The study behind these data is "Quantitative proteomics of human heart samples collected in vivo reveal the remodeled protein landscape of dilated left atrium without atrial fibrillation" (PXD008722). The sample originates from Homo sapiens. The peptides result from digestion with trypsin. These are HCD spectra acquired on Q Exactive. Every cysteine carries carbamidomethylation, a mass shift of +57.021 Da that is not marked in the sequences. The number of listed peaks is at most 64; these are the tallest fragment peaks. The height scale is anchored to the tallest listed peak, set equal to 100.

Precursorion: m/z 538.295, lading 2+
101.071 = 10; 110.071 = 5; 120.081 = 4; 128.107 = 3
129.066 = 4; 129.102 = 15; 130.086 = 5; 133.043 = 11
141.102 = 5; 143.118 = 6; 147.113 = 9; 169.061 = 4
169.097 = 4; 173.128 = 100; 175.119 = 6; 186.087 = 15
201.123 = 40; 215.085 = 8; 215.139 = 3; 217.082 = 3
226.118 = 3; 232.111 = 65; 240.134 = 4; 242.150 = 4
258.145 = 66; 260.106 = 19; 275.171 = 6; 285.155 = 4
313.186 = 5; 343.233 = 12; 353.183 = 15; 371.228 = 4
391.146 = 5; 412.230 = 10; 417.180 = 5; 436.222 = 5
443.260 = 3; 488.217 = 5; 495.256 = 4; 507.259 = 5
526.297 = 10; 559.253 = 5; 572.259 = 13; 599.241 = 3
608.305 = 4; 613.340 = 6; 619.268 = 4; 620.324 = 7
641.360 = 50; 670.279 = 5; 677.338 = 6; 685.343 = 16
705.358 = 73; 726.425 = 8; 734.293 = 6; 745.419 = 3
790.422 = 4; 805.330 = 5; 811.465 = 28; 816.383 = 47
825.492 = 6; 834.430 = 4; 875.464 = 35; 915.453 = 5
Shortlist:
* TVGLPTAM(ox)AAK - confident
Explained intensity: 57% | Backbone bonds with an ion: 7 of 10 | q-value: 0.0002 | Source protein: Alpha-aminoadipic semialdehyde synthase, mitochondrial (AASS, Q9UDR5) | Residues: 873-883 | Organism: Homo sapiens | Measured neutral mass: 1074.575 Da
Fragment ions:
101.071 = 10 "unassigned"; 110.071 = 5 "unassigned"; 120.081 = 4 "unassigned"; 128.107 = 3 "unassigned"
129.066 = 4 "unassigned"; 129.102 = 15 "y1-H2O"; 130.086 = 5 "y1-NH3"; 133.043 = 11 "unassigned"
141.102 = 5 "unassigned"; 143.118 = 6 "unassigned"; 147.113 = 9 "y1"; 169.061 = 4 "unassigned"
169.097 = 4 "unassigned"; 173.128 = 100 "a2"; 175.119 = 6 "unassigned"; 186.087 = 15 "unassigned"
201.123 = 40 "b2"; 215.085 = 8 "unassigned"; 215.139 = 3 "unassigned"; 217.082 = 3 "unassigned"
226.118 = 3 "unassigned"; 232.111 = 65 "unassigned"; 240.134 = 4 "b3-H2O"; 242.150 = 4 "unassigned"
258.145 = 66 "b3"; 260.106 = 19 "unassigned"; 275.171 = 6 "unassigned"; 285.155 = 4 "unassigned"
313.186 = 5 "unassigned"; 343.233 = 12 "a4"; 353.183 = 15 "y7++"; 371.228 = 4 "b4"
391.146 = 5 "unassigned"; 412.230 = 10 "unassigned"; 417.180 = 5 "int. PTAM(ox)"; 436.222 = 5 "y4"
443.260 = 3 "y5-CH4SO"; 488.217 = 5 "int. PTAM(ox)A"; 495.256 = 4 "unassigned"; 507.259 = 5 "y5"
526.297 = 10 "unassigned"; 559.253 = 5 "int. PTAM(ox)AA"; 572.259 = 13 "unassigned"; 599.241 = 3 "unassigned"
608.305 = 4 "y6"; 613.340 = 6 "unassigned"; 619.268 = 4 "unassigned"; 620.324 = 7 "unassigned"
641.360 = 50 "y7-CH4SO"; 670.279 = 5 "unassigned"; 677.338 = 6 "unassigned"; 685.343 = 16 "unassigned"
705.358 = 73 "y7"; 726.425 = 8 "unassigned"; 734.293 = 6 "unassigned"; 745.419 = 3 "unassigned"
790.422 = 4 "unassigned"; 805.330 = 5 "unassigned"; 811.465 = 28 "y9-CH4SO"; 816.383 = 47 "unassigned"
825.492 = 6 "unassigned"; 834.430 = 4 "unassigned"; 875.464 = 35 "y9"; 915.453 = 5 "unassigned"